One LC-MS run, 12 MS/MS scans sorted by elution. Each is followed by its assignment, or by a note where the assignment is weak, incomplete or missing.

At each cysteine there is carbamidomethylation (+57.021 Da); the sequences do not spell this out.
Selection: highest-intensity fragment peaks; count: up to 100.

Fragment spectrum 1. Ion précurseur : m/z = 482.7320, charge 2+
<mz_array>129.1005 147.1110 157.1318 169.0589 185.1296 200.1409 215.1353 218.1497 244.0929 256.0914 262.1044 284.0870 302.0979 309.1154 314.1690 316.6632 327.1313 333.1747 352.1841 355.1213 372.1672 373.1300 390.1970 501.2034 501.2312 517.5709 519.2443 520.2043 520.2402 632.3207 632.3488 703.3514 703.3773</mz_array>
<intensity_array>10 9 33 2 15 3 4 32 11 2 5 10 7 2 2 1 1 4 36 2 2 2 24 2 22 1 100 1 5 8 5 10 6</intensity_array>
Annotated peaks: 147.11 -> y(1) +K | 519.24 -> y(4) +AWD | 129.10 -> y(1)-H2O | 501.23 -> y(4)-H2O | 520.24 -> y(4) 13C
Potential peptides: {"GAM[+15.9949]VAAWDK": "very low, 30%"}

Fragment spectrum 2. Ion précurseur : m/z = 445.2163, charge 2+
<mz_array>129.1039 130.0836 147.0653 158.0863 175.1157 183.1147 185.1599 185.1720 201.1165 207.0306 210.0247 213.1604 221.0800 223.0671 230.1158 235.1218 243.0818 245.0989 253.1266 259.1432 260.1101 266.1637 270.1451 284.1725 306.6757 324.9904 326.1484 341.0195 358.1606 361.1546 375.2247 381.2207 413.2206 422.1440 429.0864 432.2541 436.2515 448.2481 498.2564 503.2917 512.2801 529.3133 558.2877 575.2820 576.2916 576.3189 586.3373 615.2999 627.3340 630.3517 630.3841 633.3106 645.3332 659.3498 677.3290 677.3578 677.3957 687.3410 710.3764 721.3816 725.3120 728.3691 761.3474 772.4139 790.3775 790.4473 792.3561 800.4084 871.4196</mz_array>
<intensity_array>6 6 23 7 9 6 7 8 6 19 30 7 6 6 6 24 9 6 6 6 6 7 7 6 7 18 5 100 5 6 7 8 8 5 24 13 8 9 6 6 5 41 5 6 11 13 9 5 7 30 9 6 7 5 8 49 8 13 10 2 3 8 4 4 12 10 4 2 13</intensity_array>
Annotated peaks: no ion series assigned
Potential peptides: no confident match

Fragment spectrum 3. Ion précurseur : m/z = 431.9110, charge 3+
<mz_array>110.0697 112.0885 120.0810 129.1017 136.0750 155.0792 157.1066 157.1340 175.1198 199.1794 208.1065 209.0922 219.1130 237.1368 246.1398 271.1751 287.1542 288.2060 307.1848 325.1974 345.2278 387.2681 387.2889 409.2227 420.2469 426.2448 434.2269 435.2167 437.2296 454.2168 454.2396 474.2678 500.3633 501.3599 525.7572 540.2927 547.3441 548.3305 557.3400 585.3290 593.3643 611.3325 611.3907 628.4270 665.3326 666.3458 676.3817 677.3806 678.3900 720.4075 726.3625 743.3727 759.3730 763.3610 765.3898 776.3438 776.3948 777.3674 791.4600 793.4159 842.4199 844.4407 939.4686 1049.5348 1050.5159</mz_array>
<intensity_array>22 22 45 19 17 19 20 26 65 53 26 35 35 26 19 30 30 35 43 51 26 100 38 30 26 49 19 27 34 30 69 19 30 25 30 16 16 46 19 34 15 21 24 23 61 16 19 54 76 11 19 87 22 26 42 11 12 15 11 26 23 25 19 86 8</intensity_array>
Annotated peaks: no ion series assigned
Potential peptides: unidentified
A peptide near this m/z would explain some peaks: RPAEPNQIVLR (3+), giving 175.12 -> y(1) | 288.21 -> y(2) | 325.20 -> b(3) | 387.27 -> y(3) | 454.24 -> b(4) | 500.36 -> y(4) | 665.33 -> b(6)

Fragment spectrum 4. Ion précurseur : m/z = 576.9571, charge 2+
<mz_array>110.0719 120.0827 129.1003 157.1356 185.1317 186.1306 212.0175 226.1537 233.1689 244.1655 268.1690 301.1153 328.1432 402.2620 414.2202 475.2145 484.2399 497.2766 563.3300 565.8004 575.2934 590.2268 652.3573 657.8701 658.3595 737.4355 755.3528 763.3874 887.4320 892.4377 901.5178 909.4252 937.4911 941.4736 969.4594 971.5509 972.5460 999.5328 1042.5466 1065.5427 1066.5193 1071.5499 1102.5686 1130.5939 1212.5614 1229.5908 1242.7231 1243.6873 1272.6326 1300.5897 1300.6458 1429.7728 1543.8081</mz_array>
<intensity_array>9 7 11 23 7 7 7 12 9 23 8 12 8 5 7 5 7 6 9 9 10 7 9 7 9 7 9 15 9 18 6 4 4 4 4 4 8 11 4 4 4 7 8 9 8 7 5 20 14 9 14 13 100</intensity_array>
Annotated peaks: no ion series assigned
Potential peptides: no peptide assigned

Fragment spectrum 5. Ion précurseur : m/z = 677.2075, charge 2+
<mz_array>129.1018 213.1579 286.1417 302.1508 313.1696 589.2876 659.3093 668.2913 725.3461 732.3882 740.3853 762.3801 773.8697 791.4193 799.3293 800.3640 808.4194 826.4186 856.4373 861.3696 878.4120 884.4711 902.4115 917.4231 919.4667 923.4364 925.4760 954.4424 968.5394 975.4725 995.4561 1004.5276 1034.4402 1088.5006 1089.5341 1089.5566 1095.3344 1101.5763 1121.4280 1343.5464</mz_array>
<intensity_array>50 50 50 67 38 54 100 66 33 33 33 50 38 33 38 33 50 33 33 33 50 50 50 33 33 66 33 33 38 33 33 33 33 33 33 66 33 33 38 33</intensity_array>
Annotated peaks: no ion series assigned
Potential peptides: unassigned

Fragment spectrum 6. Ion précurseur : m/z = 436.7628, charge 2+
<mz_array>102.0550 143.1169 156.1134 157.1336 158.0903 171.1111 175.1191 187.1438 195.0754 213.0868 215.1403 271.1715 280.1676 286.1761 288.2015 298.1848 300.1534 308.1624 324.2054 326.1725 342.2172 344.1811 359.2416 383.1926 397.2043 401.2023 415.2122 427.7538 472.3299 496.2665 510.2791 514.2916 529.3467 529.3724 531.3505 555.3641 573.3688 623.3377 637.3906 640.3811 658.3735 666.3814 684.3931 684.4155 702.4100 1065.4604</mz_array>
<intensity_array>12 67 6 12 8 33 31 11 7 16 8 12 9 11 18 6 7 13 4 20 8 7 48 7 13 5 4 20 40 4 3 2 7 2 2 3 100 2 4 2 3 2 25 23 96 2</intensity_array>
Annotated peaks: 175.12 -> y(1) +R | 288.20 -> y(2) +I | 359.24 -> y(3) +A | 472.33 -> y(4) +L | 573.37 -> y(5) +T | 702.41 -> y(6) +E | 171.11 -> b(2) +GL | 300.15 -> b(3) +E | 401.20 -> b(4) +T | 514.29 -> b(5) +L | 158.09 -> y(1)-NH3 | 271.17 -> y(2)-NH3 | 342.22 -> y(3)-NH3 | 555.36 -> y(5)-H2O | 684.39 -> y(6)-H2O | 383.19 -> b(4)-H2O | 496.27 -> b(5)-H2O | 143.12 -> a(2) | 427.75 -> p-H2O++ | 187.14 -> internal TL-CO | 215.14 -> internal TL | 286.18 -> internal TLA | 326.17 -> internal LET-H2O | 344.18 -> internal LET | 415.21 -> internal ETLA | 102.06 -> E immonium
Potential peptides: {"GLETLAIR": "fairly high, 90%"}

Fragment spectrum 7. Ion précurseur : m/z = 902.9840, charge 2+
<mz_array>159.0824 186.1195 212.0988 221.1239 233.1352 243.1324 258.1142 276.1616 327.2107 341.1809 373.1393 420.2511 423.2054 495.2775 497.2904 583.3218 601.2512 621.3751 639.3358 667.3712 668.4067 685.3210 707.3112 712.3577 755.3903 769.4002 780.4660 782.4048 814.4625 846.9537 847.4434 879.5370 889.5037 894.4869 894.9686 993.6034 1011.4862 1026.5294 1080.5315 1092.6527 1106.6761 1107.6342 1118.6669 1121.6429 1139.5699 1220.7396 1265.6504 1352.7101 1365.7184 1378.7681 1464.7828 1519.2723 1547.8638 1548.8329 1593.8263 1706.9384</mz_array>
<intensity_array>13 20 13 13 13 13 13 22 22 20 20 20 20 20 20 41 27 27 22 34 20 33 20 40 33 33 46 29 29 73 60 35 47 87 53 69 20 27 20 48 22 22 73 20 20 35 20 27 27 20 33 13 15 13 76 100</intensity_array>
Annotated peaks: no ion series assigned
Potential peptides: no confident match

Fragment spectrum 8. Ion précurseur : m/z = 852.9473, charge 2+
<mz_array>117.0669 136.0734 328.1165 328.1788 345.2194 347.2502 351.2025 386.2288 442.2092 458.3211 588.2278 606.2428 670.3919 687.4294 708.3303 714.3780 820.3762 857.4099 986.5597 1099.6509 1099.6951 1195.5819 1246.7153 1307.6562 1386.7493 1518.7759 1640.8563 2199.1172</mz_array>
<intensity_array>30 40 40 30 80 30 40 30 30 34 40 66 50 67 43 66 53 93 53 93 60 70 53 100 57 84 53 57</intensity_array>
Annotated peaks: 345.22 -> y(3) +GLR | 458.32 -> y(4) +L | 687.43 -> y(6) +QT | 986.56 -> y(9) +DAL | 1099.65 -> y(10) +L | 1246.72 -> y(11) +M[+15.9949] | 606.24 -> b(5) | 670.39 -> y(6)-NH3 | 328.12 -> b(3)-H2O | 588.23 -> b(5)-H2O
Potential peptides: {"DTELM[+15.9949]LDALQTLGLR": "fairly high, 90%"}

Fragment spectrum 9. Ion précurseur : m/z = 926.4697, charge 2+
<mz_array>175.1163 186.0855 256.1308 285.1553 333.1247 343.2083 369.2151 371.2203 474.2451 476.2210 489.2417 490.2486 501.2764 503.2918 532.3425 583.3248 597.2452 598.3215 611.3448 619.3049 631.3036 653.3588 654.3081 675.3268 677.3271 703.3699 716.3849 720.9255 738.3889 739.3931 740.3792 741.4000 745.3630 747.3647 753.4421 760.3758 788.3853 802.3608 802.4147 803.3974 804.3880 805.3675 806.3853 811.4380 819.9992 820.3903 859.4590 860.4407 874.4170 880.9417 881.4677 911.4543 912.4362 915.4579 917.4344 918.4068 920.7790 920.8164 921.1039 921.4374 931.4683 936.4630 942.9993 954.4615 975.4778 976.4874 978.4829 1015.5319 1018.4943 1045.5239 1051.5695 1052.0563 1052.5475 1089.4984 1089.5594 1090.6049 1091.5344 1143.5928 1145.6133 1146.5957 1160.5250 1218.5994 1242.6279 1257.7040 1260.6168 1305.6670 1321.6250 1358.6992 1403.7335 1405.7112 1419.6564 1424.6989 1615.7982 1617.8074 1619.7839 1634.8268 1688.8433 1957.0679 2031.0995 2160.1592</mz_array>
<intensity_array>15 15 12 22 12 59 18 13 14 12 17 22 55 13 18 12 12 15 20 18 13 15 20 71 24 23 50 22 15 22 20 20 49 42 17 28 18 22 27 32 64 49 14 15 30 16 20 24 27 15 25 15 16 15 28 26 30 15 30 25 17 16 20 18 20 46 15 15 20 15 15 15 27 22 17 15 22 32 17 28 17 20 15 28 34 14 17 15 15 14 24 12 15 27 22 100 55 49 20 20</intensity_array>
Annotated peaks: no ion series assigned
Potential peptides: no confident match

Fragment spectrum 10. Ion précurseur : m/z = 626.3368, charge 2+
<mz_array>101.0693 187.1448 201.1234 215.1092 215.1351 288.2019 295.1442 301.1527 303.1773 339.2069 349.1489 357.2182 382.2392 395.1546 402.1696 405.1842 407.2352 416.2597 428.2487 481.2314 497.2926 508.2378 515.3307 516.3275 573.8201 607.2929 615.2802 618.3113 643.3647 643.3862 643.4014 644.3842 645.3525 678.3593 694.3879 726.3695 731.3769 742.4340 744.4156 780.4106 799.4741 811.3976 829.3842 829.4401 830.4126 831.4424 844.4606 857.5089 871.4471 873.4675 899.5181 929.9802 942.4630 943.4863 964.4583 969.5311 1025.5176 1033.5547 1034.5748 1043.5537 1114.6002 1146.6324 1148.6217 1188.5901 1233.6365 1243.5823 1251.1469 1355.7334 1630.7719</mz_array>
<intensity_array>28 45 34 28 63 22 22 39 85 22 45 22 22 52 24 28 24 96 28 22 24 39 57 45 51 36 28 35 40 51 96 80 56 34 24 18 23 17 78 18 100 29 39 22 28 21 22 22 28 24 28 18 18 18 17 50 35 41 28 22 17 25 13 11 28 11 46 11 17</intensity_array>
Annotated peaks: 288.20 -> y(2) +LR | 645.35 -> y(5) +EEV | 744.42 -> y(6) +V | 857.51 -> y(7) +L | 1043.55 -> y(9) +AD | 395.15 -> b(4) | 508.24 -> b(5) +L | 964.46 -> b(9) | 101.07 -> Q immonium
Potential peptides: {"[-17.0265]-QPADLVEEVLR": "medium, 80%"}

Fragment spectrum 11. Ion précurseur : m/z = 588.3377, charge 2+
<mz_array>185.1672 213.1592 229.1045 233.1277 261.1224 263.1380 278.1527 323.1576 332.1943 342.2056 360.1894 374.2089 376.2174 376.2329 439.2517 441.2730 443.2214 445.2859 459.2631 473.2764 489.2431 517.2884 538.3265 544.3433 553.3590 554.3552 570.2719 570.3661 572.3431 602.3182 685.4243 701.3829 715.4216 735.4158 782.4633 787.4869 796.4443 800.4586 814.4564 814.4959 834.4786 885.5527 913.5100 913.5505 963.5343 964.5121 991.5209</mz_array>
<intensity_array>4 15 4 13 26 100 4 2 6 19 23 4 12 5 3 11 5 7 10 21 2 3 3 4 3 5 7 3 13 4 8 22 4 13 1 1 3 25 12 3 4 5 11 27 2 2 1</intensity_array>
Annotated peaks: no ion series assigned
Potential peptides: unidentified

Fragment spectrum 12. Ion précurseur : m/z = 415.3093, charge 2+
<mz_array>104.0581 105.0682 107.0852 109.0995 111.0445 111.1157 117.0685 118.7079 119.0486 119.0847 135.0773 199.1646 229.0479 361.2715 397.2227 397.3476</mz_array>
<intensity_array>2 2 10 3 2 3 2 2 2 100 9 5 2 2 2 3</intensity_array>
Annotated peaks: no ion series assigned
Potential peptides: unassigned

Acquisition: Conditions of this sample: organism: Mycobacterium bovis BCG; medium: Sauton medium; extract: SDS-PAGE gel band, in-gel trypsin digest. Proteins were proteolysed with trypsin. Acquired on TripleTOF 5600.